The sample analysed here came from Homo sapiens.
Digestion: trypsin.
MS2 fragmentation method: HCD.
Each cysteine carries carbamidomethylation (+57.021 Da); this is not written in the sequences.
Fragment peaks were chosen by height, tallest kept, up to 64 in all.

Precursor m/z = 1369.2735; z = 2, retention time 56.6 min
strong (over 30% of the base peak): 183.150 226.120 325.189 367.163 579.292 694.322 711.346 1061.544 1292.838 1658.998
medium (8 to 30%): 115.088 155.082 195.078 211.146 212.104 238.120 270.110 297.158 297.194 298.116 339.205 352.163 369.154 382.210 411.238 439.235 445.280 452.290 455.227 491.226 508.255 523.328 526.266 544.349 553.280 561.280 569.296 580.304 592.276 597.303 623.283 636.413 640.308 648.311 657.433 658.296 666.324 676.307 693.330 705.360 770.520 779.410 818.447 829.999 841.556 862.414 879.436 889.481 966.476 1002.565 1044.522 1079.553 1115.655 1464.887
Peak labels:
  445.280 y4
  544.349 y5 +V
  657.433 y6 +I
  770.520 y7 +I
  841.556 y8 +A
  1292.838 y12
  1464.887 y14 +GD
  1658.998 y16 +PP
  829.999 y16++
  597.303 b8
  711.346 b9 +N
  879.436 b11 +PA
  966.476 b12 +S
  1079.553 b13 +L
  369.154 b6-H2O
  579.292 b8-H2O
  693.330 b9-H2O
  694.322 b9-NH3
  862.414 b11-NH3
  1061.544 b13-H2O
  155.082 int(GP)
  183.150 int(PI-CO)
  211.146 int(PI)
  212.104 int(NP)
  226.120 int(PQ)
  270.110 int(PGD)
  325.189 int(PIN)
  339.205 int(PQL)
  367.163 int(PPGD)
  382.210 int(GPIN)
  452.290 int(PQLI)
  523.328 int(PQLIA)
  592.276 int(PPGDPQ)
  636.413 int(PQLIAI)
Proposed peptide: ASGGGGPINPASLPPGDPQLIAIIVGQLK (confidence 90%)
PTMs: none | Chemical formula: C123H205N33O37 | Intensity explained: 69% | Cleavages seen: 12 of 28 | Protein match: Biorientation of chromosomes in cell division protein 1-like 2 (BOD1L2, Q8IYS8) | Observed mass: 2736.532 Da | Order not fixed by the main ion series: A1-I8, P10-A11, G16-D17, P18-I21, G26-K29